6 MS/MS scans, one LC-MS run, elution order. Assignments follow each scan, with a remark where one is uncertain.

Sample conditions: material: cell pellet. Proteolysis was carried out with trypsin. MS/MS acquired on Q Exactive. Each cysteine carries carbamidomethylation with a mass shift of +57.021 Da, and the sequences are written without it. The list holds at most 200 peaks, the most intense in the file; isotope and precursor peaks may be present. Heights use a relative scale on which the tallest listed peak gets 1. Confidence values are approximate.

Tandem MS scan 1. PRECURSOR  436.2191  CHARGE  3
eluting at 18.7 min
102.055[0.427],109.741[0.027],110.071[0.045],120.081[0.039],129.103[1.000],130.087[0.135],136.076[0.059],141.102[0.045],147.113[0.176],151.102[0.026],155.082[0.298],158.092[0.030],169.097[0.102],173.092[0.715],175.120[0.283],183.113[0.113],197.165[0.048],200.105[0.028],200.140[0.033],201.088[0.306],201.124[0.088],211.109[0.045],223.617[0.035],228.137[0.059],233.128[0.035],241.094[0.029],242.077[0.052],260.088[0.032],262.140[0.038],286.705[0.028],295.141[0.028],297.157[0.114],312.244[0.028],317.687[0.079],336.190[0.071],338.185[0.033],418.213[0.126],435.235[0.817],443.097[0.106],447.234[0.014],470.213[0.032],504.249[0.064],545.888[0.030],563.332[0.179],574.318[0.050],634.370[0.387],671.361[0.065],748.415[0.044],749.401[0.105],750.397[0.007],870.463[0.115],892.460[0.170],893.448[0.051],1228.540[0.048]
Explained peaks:
- 175.120: y1 +R
- 338.185: y2 +Y
- 563.332: y4 +KP
- 634.370: y5 +A
- 317.687: y5(2+)
- 749.401: y6 +N[Deamidated]
- 893.448: y8 +GS
- 447.234: y8(2+)
- 504.249: y9(2+) +N
- 201.088: b2 +AE
- 158.092: y1-NH3
- 418.213: y3-NH3
- 173.092: a2
- 242.077: internal GSN[Deamidated]-H2O
- 260.088: internal GSN[Deamidated]
- 102.055: imm(E)
- 136.076: imm(Y)
Candidate: AEVNGSN[Deamidated]AKPYR (prob. 60%); AEVN[Deamidated]GSNAKPYR (prob. 35%)

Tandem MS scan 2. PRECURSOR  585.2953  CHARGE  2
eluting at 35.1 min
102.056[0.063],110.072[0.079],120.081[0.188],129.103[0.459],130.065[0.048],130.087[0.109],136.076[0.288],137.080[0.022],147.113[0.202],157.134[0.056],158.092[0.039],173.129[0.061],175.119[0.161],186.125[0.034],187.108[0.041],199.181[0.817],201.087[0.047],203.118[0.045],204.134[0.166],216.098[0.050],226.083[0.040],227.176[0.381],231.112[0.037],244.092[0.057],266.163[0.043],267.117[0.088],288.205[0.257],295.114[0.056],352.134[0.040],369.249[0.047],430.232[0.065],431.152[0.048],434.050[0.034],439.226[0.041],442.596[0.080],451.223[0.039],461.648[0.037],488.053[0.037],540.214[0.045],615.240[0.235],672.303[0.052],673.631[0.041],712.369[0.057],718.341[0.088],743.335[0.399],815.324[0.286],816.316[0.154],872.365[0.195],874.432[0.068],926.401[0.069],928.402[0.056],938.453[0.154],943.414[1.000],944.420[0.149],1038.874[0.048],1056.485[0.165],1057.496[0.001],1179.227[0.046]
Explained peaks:
- 147.113: y1 +K
- 204.134: y2 +G
- 672.303: y6
- 743.335: y7 +A
- 943.414: y9 +AE
- 227.176: b2 +LL
- 129.103: y1-H2O
- 130.087: y1-NH3
- 186.125: y2-H2O
- 187.108: y2-NH3
- 199.181: a2
- 201.087: internal AE
- 102.056: imm(E)
- 136.076: imm(Y)
- 137.080: imm(Y) 13C
- 944.420: y9 13C
Candidate: LLAEAGYPEGK, carrying a sodium ion in place of a proton (+21.982 Da) at an undetermined site (prob. 90%)

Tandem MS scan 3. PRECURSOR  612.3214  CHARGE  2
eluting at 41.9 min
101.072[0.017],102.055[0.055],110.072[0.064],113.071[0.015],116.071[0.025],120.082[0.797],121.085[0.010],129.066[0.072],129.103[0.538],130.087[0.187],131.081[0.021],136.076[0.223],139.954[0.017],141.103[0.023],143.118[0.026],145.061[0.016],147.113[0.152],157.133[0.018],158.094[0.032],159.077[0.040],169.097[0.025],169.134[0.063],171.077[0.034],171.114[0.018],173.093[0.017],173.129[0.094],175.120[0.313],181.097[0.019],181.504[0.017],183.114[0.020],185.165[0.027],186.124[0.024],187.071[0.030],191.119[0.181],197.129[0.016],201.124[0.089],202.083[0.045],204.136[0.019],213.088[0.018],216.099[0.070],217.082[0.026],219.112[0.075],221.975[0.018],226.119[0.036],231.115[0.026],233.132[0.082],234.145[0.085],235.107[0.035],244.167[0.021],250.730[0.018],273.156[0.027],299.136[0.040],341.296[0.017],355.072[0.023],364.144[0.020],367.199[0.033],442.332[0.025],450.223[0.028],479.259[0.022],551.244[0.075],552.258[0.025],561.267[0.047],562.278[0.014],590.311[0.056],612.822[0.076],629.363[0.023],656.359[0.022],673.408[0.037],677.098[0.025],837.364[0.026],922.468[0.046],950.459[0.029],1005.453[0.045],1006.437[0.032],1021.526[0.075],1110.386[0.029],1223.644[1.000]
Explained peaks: -
Candidate: not identified

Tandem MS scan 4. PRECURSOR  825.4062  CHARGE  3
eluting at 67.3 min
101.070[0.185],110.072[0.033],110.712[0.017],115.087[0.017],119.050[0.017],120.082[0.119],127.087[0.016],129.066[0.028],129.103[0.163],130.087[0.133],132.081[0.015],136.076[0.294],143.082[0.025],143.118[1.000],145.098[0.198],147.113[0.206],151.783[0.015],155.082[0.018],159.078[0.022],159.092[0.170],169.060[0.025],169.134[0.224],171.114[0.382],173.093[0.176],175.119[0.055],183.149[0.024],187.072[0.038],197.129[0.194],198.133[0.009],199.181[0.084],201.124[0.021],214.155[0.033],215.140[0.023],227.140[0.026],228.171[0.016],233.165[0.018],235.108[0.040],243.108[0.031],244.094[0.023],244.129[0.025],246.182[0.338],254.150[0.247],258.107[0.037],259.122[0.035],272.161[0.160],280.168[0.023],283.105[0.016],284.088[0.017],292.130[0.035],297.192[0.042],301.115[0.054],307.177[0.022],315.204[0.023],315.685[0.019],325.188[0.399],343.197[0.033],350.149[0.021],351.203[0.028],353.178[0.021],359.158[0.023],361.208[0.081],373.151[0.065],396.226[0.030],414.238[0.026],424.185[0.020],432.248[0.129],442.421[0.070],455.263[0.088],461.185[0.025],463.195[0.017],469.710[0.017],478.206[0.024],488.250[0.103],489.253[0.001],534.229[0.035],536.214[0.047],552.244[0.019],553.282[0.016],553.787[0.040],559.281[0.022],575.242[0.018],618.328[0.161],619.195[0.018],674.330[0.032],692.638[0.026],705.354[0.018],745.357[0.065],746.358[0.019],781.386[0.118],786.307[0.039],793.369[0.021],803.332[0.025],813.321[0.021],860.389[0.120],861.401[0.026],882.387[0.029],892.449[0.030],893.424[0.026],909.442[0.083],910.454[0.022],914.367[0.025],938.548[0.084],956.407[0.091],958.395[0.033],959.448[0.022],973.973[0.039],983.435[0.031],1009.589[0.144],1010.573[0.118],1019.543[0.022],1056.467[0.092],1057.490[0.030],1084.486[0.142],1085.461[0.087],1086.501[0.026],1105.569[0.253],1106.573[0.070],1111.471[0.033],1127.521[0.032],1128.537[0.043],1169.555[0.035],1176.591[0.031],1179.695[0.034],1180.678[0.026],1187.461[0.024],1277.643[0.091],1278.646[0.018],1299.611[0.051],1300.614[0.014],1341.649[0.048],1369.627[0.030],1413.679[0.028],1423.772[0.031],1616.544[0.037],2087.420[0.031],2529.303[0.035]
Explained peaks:
- 147.113: y1 +K
- 246.182: y2 +V
- 361.208: y3 +D
- 432.248: y4 +A
- 618.328: y5 +W
- 781.386: y6 +Y
- 909.442: y7 +Q
- 1105.569: y9 +PV
- 553.282: y9(2+)
- 1176.591: y10 +A
- 1277.643: y11 +T
- 171.114: b2 +GI
- 272.161: b3 +T
- 343.197: b4 +A
- 414.238: b5 +A
- 956.407: b10
- 1084.486: b11 +Q
- 1369.627: b14 +ITA
- 129.103: y1-H2O
- 130.087: y1-NH3
- 228.171: y2-H2O
- 1057.490: y19-H2O(2+)
- 254.150: b3-H2O
- 325.188: b4-H2O
- 396.226: b5-H2O
- 143.118: a2
- 315.204: a4
- 1056.467: a11
- 1341.649: a14
- 115.087: internal AA-CO
- 143.082: internal AA
- 145.098: internal TA-CO
- 155.082: internal TA-H2O
- 159.078: internal AD-CO
- 169.134: internal PV-CO
- 173.093: internal TA
- 187.072: internal AD
- 197.129: internal PV
- 215.140: internal IT
- 235.108: internal AY
- 243.108: internal NQ
- 244.129: internal TAA
- 292.130: internal QY
- 350.149: internal YW
- 373.151: internal WAD
- 463.195: internal YGNQ
- 478.206: internal QYW
- 488.250: internal PVQY
- 536.214: internal YWAD
- 674.330: internal PVQYW
- 101.070: imm(Q)
- 136.076: imm(Y)
- 159.092: imm(W)
- 198.133: internal PV 13C
- 489.253: internal PVQY 13C
- 1106.573: y9 13C
- 1278.646: y11 13C
Candidate: GITAADAYGNQITAPVQYWADVK with a sodium ion in place of a proton (+21.982 Da); the site is not settled (prob. 90%)

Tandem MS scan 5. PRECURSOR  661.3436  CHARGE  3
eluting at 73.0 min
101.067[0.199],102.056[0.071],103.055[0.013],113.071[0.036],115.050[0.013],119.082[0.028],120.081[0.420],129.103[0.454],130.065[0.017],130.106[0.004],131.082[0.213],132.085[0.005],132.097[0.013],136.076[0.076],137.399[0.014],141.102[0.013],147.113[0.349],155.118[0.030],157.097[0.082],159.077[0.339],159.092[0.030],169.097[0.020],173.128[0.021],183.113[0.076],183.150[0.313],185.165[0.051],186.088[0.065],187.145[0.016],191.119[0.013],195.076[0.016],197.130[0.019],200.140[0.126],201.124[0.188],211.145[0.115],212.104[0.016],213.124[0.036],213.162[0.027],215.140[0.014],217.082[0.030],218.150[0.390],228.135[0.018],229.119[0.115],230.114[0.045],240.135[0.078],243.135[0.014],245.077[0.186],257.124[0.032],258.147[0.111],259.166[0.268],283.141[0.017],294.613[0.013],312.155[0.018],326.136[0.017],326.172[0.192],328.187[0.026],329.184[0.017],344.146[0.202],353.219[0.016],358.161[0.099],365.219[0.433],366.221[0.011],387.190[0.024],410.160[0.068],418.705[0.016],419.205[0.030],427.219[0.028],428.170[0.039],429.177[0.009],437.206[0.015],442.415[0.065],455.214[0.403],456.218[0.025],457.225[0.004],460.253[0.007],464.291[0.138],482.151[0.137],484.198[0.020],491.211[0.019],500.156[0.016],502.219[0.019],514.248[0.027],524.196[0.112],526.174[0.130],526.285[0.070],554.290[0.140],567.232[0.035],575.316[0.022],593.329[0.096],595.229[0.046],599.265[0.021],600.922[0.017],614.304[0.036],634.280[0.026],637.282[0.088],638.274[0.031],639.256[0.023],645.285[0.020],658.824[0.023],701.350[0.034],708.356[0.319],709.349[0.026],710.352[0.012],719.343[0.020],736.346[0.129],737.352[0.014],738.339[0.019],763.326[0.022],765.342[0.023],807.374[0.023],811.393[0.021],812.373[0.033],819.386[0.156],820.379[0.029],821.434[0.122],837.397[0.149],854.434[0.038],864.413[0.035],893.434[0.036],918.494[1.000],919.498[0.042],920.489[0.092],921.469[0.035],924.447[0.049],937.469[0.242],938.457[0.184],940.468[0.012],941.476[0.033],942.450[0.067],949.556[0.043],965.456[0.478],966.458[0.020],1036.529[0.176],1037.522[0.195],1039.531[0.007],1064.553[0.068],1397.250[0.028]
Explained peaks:
- 147.113: y1 +K
- 218.150: y2 +A
- 365.219: y3 +F
- 183.113: y3(2+)
- 464.291: y4 +V
- 593.329: y5 +E
- 708.356: y6 +D
- 821.434: y7 +I
- 918.494: y8 +P
- 159.077: b2 +TG
- 258.147: b3 +V
- 387.190: b4 +E
- 524.196: b5 +D[Cation:Na]
- 637.282: b6 +I
- 736.346: b7 +V
- 837.397: b8 +T
- 965.456: b9 +Q
- 129.103: y1-H2O
- 200.140: y2-H2O
- 201.124: y2-NH3
- 101.067: y2-NH3(2+)
- 575.316: y5-H2O
- 854.434: y15-NH3(2+)
- 240.135: b3-H2O
- 819.386: b8-H2O
- 131.082: a2
- 157.097: internal GV
- 183.150: internal PI-CO
- 185.165: internal IV-CO
- 197.130: internal VP
- 211.145: internal PI
- 212.104: internal TQ-H2O
- 213.162: internal IV
- 217.082: internal DE-CO
- 228.135: internal QV
- 229.119: internal VE
- 230.114: internal TQ
- 245.077: internal DE
- 326.136: internal DEV-H2O
- 326.172: internal PID
- 329.184: internal VTQ
- 344.146: internal DEV
- 358.161: internal IDE
- 455.214: internal PIDE
- 491.211: internal DEVF
- 701.350: internal PIDEVF
- 102.056: imm(E)
- 120.081: imm(F)
- 130.106: y1-H2O 13C
- 132.085: a2 13C
- 366.221: y3 13C
- 456.218: internal PIDE 13C
- 457.225: internal PIDE 13C2
- 737.352: b7 13C
- 919.498: y8 13C
- 966.458: b9 13C
Candidate: TGVEDIVTQVPIDEVFAK + a sodium ion in place of a proton (+21.982 Da) (site open) (prob. 90%)

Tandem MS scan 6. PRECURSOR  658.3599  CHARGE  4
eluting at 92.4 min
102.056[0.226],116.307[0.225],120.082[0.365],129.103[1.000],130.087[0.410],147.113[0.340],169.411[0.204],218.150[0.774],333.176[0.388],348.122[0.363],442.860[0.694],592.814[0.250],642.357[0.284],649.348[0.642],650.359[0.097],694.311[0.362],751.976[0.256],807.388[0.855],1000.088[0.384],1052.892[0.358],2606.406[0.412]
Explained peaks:
- 147.113: y1 +K
- 218.150: y2 +A
- 333.176: y3 +D
- 694.311: y6 +ETM
- 807.388: y7 +L
- 642.357: b6
- 592.814: b11(2+)
- 649.348: b12(2+) +I
- 130.087: y1-NH3
- 129.103: a2
- 348.122: internal TMD
- 102.056: imm(E)
Candidate: VGELKDLKDADIIVEAILETMDAK with an M+1 precursor (prob. 90%)